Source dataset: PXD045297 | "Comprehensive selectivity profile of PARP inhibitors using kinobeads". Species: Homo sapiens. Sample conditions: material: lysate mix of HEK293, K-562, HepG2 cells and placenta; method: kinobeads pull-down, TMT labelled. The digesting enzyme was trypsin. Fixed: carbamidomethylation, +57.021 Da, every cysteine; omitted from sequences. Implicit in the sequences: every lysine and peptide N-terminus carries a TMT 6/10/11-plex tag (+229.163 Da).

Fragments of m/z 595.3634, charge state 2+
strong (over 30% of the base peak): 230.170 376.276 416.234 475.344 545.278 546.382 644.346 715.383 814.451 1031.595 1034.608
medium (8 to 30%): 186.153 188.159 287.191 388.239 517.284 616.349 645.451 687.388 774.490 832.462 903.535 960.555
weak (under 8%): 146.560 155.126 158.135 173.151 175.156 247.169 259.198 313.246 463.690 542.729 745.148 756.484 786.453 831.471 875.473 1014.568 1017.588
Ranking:
#1 GEEVAVK (0.99)
Modifications: only the fixed ones
Precursor mass error: +0.2 ppm
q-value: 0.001
Residues whose order the peaks leave open: none
Peak labels: 230.170: whole tag, 259.198: a(1), 287.191: b(1), 376.276: y(1), 388.239: a(2), 416.234: b(2), 475.344: y(2), 517.284: a(3), 545.278: b(3), 546.382: y(3), 616.349: a(4), 644.346: b(4), 645.451: y(4), 687.388: a(5), 715.383: b(5), 756.484: y(5)-H2O, 774.490: y(5), 786.453: a(6), 814.451: b(6), 903.535: y(6)